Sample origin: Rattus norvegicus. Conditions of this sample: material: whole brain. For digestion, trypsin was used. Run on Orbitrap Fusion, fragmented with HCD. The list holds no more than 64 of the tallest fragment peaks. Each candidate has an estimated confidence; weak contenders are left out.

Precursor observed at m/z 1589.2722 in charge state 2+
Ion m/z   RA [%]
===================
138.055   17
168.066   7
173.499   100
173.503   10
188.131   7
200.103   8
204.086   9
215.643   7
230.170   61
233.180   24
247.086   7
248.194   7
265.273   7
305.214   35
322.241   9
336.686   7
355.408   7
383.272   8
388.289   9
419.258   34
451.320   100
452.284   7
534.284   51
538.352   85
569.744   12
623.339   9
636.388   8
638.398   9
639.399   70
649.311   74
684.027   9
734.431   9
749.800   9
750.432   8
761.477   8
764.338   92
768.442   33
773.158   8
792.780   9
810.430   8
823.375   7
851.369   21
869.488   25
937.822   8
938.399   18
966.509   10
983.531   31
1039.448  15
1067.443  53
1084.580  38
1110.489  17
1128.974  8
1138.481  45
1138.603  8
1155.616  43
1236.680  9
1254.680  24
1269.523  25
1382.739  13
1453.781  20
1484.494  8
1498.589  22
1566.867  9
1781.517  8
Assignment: [+304.2071]-NDDDSSEAMNDILAQVATNTETSK[+304.2071]
Confidence: 0.99
Next best: none
Mods: a TMTpro tag on the N-terminus and a TMTpro tag on K24 | Theoretical neutral mass: 3176.5276 Da | Share of listed intensity explained: 70% | Bond coverage: 22 of 23 | Neutral mass: 3176.530 Da | Order not fixed by the main ion series: N10-D11
Interpreted peaks:
mz,ion
200.103,AQ internal
305.214,cleaved tag
419.258,b1
451.320,y1
534.284,b2
538.352,y2
639.399,y3
649.311,b3
750.432,y4-H2O
764.338,b4
768.442,y4
823.375,a5
851.369,b5
869.488,y5
938.399,b6
966.509,y6-NH3
983.531,y6
1039.448,a7
1067.443,b7
1084.580,y7
1110.489,a8
1138.481,b8
1155.616,y8
1236.680,y9-H2O
1254.680,y9
1269.523,b9
1382.739,y10
1453.781,y11
1498.589,b11
1566.867,y12